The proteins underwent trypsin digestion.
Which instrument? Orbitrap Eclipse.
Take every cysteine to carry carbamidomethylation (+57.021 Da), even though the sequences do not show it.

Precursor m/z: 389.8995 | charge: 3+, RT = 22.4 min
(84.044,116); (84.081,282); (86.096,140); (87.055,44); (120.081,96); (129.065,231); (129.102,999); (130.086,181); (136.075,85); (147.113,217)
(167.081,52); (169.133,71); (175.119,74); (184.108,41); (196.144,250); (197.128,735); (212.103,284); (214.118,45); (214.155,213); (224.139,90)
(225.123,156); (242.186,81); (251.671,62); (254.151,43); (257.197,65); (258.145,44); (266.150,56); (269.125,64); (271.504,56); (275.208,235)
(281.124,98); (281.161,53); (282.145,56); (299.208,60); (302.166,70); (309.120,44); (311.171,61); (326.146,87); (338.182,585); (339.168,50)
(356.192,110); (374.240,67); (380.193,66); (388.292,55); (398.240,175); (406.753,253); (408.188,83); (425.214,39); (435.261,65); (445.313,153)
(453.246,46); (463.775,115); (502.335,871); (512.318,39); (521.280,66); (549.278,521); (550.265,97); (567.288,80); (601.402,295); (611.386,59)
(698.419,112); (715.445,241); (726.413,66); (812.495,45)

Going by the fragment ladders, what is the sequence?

The precursor, m/z 389.8995 with charge state 3+, has neutral mass 1166.677 Da.

y ladder as read from the C-terminus, with water plus a proton (19.018) as the base:
y1 147.113: +128.095 = K
y2 275.208: +128.095 = K
y3 388.292: +113.084 = L/I
y4 445.313: +57.021 = G
y5 502.335: +57.022 = G
y6 601.402: +99.067 = V
y7 715.445: +114.043 = N
y8 812.495: +97.050 = P
Delta mass, final y ion to intact peptide (MH+): 355.19 = a stretch of undetermined residues

b series from the N-terminal end, starting value H+ (1.007):
b 356.192: +355.185 = a stretch of undetermined residues
b 453.246: +97.054 = P
b 567.288: +114.042 = N

Combined: {355.185}PNVGGLKK. These steps give only the mass of each gap. Read L as L or I.

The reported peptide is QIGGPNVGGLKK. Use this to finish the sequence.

The gap of 355.185 is QIGG, calculated 355.186.
The whole peptide comes to 1166.677 Da, against 1166.677 measured.

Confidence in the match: almost certain
Identified fragments: 84.044 -> Q-17 immonium; 84.081 -> K-17 immonium; 86.096 -> L/I immonium; 87.055 -> N immonium; 129.102 -> y1-18; 130.086 -> y1-17; 147.113 -> y1; 184.108 -> int. PN-28; 212.103 -> int. PN; 214.118 -> int. NV; 214.155 -> a2; 224.139 -> b2-18; 225.123 -> b2-17; 242.186 -> int. LK; 251.671 -> y5^2; 257.197 -> y2-18; 269.125 -> int. GPN; 275.208 -> y2; 281.161 -> b3-18; 282.145 -> b3-17; 299.208 -> int. GLK; 311.171 -> int. PNV; 326.146 -> int. GGPN; 338.182 -> b4-18; 339.168 -> b4-17; 356.192 -> b4; 388.292 -> y3; 398.240 -> y8-17^2; 406.753 -> y8^2; 425.214 -> int. PNVGG; 435.261 -> y9^2; 445.313 -> y4; 453.246 -> b5; 463.775 -> y10^2; 502.335 -> y5; 549.278 -> b6-18; 550.265 -> b6-17; 567.288 -> b6; 601.402 -> y6; 698.419 -> y7-17; 715.445 -> y7; 812.495 -> y8